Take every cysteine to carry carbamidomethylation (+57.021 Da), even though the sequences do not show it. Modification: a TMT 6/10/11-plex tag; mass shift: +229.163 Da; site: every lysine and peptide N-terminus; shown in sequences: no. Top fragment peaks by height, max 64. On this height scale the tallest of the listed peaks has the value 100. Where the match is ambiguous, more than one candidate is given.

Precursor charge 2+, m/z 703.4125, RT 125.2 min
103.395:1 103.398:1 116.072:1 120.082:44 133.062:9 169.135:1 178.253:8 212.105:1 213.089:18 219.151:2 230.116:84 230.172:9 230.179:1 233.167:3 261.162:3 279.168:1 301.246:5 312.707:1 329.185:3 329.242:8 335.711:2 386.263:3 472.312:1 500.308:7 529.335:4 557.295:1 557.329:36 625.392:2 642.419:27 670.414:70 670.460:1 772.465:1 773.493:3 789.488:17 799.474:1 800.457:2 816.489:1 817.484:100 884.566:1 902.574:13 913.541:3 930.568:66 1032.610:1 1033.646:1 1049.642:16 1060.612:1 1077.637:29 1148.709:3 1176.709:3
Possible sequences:
1. VGNGIFLFVPN 99%
Chemical formula: C65[13C]4H105N14[15N]O16
Calculated mass: 1404.7968 Da
Precursor error: +9.7 ppm
Intensity explained: 95%
Cleavages seen: 10 of 10
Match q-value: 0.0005
Source protein: Cell division protein SepF (sepF, Q24TG6)
Residues whose order the peaks leave open: none
Ion assignments:
133.062 y1
230.116 y2
329.185 y3
329.242 b1
386.263 b2
500.308 b3
557.329 b4
670.414 b5
817.484 b6
930.568 b7
1077.637 b8
1176.709 b9
212.105 y2-H2O
213.089 y2-NH3
799.474 b6-H2O
800.457 b6-NH3
913.541 b7-NH3
1060.612 b8-NH3
301.246 a1
472.312 a3
529.335 a4
642.419 a5
789.488 a6
902.574 a7
1049.642 a8
1148.709 a9
233.167 int IF-CO
261.162 int IF
120.082 F immonium
230.172 cleaved tag

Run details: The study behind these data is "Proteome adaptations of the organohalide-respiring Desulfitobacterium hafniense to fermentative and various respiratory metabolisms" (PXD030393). The specimen is from Desulfitobacterium hafniense DCB-2. Sample details: strain: DCB-2; material: cells; extract: OFF-Gel peptide fraction; fraction: 07. Cleaved with trypsin. The instrument was Orbitrap Fusion Lumos, and the fragmentation method was HCD.